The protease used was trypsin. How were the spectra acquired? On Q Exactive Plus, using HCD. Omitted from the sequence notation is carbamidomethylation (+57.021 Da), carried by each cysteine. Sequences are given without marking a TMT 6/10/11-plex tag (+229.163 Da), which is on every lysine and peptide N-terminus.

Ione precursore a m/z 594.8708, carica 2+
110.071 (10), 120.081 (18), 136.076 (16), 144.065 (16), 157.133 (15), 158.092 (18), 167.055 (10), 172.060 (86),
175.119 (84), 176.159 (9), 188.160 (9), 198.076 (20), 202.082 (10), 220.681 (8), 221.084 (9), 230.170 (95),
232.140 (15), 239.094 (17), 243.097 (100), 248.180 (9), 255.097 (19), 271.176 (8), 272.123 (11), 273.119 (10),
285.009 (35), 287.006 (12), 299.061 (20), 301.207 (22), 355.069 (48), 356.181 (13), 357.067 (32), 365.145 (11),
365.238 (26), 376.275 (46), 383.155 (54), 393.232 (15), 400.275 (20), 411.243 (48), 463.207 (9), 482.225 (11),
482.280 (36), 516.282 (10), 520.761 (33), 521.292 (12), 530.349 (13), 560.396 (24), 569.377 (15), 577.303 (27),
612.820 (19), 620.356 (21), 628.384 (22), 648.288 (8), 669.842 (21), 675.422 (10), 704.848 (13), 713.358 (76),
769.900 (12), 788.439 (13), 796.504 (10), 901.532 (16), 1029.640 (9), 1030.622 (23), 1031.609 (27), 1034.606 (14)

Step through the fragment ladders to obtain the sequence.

The precursor appears at m/z 594.8708 with charge 2+; its neutral mass is 1187.727 Da.

y ladder from the C-terminus, baseline water + proton = 19.018:
y1 175.119: +156.101 = R
y ion 569.377: +394.258 = a gap of unknown composition
y ion 796.504: +227.127 = tentatively A + R, or L/I + N, or Q + V, order unknown
Final y -> MH+: 392.23 = Y with the terminal +229.16

b-ion ladder, read starting at the N-terminus, from a single proton (1.007):
b1 393.232: +392.225 = Y with the terminal +229.16
b2 521.292: +128.060 = Q
b3 620.356: +99.064 = V
b ion 901.532: +281.176 = a gap of unknown composition
What remains between the final b ion and the whole peptide (MH+, less water)? 269.19 = tentatively L/I + R, order unknown

Joining the ladders at b 901.532 and y 175.119: 113.09 = L/I

These singly charged ions give only part of the sequence: YQV[281.176]LR. Each L may be isoleucine.

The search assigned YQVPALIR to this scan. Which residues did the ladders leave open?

281.176 Da is PAL, whose residues add up to 281.174.
Calculated mass 1187.723 Da; observed 1187.727 Da.

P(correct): 0.99
Matched peaks:
230.170 → cleaved tag
175.119 → y1+
365.238 → a1+
620.356 → b3+
158.092 → y1-NH3+
136.076 → Imm-Y
901.532 → b6+
393.232 → b1+
569.377 → y5+
521.292 → b2+
796.504 → y7+
271.176 → y2-NH3+